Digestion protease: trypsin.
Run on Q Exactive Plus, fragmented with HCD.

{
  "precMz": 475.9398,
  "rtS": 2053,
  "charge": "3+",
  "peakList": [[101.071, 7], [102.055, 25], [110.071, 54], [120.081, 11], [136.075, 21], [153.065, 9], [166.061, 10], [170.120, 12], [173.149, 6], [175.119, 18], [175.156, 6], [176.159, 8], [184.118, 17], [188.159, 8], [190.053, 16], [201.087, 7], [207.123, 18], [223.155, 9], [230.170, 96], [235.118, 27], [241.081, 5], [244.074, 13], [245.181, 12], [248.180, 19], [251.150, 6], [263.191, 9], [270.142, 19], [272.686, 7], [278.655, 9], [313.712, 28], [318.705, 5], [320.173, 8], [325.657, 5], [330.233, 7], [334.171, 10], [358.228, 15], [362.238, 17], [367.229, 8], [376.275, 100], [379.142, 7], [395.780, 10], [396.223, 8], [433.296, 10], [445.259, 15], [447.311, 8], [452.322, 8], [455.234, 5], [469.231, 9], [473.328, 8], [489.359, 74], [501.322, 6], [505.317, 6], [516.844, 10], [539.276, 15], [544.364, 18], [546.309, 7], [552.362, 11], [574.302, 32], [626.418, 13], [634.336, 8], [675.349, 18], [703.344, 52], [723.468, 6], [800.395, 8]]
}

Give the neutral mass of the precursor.
Computed: 1424.798 Da. Method: (m/z − 1.00728) × 3.

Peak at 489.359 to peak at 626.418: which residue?
The observed gap, 137.059, agrees with the residue mass of histidine (H), 137.059.

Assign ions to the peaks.
| m/z | ion |
|---|---|
| 376.275 | y1 +K[TMT6plex] |
| 489.359 | y2 +I |
| 245.181 | y2^2 |
| 626.418 | y3 +H |
| 313.712 | y3^2 |
| 723.468 | y4 +P |
| 362.238 | y4^2 |
| 358.228 | b1 +[TMT6plex]-Q |
| 445.259 | b2 +S |
| 574.302 | b3 +E |
| 703.344 | b4 +E |
| 800.395 | b5 +P |
| 469.231 | b6^2 +H |
| 330.233 | a1 |
| 546.309 | a3 |
| 675.349 | a4 |
| 207.123 | int(PH-CO) |
| 223.155 | int(HI-CO) |
| 235.118 | int(PH) |
| 251.150 | int(HI) |
| 101.071 | Imm-Q |
| 102.055 | Imm-E |
| 110.071 | Imm-H |
| 230.170 | cleaved tag |

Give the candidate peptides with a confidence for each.
1. [TMT6plex]-QSEEPHIK[TMT6plex] (99%)